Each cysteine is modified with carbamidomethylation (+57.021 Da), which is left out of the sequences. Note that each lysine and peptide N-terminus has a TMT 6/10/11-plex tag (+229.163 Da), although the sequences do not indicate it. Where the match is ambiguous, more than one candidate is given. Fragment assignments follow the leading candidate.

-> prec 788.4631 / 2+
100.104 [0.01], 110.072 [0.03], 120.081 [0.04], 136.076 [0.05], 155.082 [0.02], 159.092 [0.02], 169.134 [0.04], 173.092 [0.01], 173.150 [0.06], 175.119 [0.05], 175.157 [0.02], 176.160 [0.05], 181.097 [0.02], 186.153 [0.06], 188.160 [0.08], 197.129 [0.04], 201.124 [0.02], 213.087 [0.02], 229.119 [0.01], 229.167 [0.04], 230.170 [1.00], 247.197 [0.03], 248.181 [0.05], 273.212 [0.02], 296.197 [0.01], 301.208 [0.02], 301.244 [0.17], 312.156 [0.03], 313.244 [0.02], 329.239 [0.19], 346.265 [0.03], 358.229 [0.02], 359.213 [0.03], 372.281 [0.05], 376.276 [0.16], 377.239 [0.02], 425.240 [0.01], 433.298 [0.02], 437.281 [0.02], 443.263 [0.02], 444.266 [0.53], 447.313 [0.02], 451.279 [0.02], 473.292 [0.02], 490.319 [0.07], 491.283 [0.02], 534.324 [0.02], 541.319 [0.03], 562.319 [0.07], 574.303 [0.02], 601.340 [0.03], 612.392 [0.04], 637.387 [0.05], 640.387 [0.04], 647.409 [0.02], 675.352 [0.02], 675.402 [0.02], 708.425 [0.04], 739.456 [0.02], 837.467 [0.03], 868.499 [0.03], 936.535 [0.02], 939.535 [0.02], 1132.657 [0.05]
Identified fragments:
| m/z | ion |
|---|---|
| 376.276 | y1 |
| 490.319 | y2 |
| 637.387 | y3 |
| 708.425 | y4 |
| 837.467 | y5 |
| 936.535 | y6 |
| 1132.657 | y8 |
| 329.239 | b1 |
| 444.266 | b2 |
| 541.319 | b3 |
| 640.387 | b4 |
| 739.456 | b5 |
| 868.499 | b6 |
| 939.535 | b7 |
| 473.292 | y2-17 |
| 301.244 | a1 |
| 612.392 | a4 |
| 296.197 | internal PVV |
| 312.156 | internal DPV |
| 425.240 | internal PVVE |
| 120.081 | F immonium |
| 230.170 | cleaved tag |
Possible identities: {"VDPVVEAFNK": "very high, 99%"}
Error: +2.7 ppm | Intensity explained: 68% | Cleavages seen: 9 of 9 | Protein's organism: Emiliania huxleyi | Neutral mass: 1574.912 Da

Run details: The sample under study is from Emiliania huxleyi. Quantitative TMT proteomics of whole-cell Emiliania huxleyi proteome over a 24 hour light/dark cycle, and comparing calcifying C-cells with non-calcifying N-cells. The design samples time points across the diel cycle. Proteins were proteolysed with trypsin. Fragment spectra were generated by HCD and measured on Q Exactive HF.